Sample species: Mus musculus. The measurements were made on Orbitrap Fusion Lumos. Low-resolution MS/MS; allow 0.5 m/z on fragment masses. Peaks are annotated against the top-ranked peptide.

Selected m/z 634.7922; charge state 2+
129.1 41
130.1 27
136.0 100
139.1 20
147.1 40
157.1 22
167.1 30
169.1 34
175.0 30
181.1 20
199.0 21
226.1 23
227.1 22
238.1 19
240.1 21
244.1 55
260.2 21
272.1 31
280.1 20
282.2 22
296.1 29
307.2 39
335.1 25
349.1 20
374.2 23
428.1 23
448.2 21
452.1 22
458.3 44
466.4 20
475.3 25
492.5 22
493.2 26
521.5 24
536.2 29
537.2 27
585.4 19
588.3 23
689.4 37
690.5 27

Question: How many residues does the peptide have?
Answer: A total of 11 residues.

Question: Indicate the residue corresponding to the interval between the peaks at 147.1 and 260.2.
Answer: Observed 113.1, residue mass 113.1, matched to leucine or isoleucine (L/I).

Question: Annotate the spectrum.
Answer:
147.1	y1 +K
260.2	y2 +L
374.2	y3 +N
475.3	y4 +T
588.3	y5 +L
689.4	y6 +T
458.3	y8 2+ +PE
129.1	y1-H2O
169.1	b2-H2O

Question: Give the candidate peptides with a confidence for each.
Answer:
#1 EGS[Phospho]PETLTNLK (0.99)

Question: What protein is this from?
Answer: Very-long-chain (3R)-3-hydroxyacyl-CoA dehydratase 3 (Hacd3, Q8K2C9), residues 136 to 146.

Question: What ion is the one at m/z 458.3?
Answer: m/z 458.3 is due to y8 2+, that is, the last 8 residues (PETLTNLK), charge 2+.

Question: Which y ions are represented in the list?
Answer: y1, y2, y3, y4, y5, y6 and y8.